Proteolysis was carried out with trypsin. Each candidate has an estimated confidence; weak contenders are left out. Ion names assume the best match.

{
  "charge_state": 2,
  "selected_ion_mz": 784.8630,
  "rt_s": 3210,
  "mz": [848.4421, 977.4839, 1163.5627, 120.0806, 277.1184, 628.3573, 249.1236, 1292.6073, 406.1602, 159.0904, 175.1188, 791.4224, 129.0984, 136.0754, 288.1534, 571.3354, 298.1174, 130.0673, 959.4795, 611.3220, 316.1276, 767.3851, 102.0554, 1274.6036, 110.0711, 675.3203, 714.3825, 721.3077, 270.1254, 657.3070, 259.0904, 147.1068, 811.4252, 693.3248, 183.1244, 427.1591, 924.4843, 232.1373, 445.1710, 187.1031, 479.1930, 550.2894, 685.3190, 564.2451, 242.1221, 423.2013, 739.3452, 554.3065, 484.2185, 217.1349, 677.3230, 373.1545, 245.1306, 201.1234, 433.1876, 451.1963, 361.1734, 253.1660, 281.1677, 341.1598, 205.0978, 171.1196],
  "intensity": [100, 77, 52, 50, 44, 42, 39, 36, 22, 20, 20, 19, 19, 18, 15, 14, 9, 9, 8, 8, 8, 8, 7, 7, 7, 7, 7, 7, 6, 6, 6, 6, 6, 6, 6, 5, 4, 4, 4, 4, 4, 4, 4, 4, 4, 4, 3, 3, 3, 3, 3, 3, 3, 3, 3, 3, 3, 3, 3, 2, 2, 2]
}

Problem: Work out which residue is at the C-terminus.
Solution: That is arginine (R).

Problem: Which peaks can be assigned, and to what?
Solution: {"175.1188": "y1", "571.3354": "y4", "628.3573": "y5", "791.4224": "y6", "848.4421": "y7", "977.4839": "y8", "1163.5627": "y9", "1292.6073": "y10", "277.1184": "b2", "406.1602": "b3", "554.3065": "y4-NH3", "959.4795": "y8-H2O", "1274.6036": "y10-H2O", "249.1236": "a2", "259.0904": "internal EE", "298.1174": "internal EW-H2O", "316.1276": "internal EW", "341.1598": "internal GPW", "427.1591": "internal EEW-H2O", "445.1710": "internal EEW", "102.0554": "imm(E)", "120.0806": "imm(F)", "136.0754": "imm(Y)", "159.0904": "imm(W)"}

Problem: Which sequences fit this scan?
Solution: FEEWEGYGPWIR (very strong, 99%)

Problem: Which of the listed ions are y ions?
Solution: y1, y4, y5, y6, y7, y8, y9 and y10.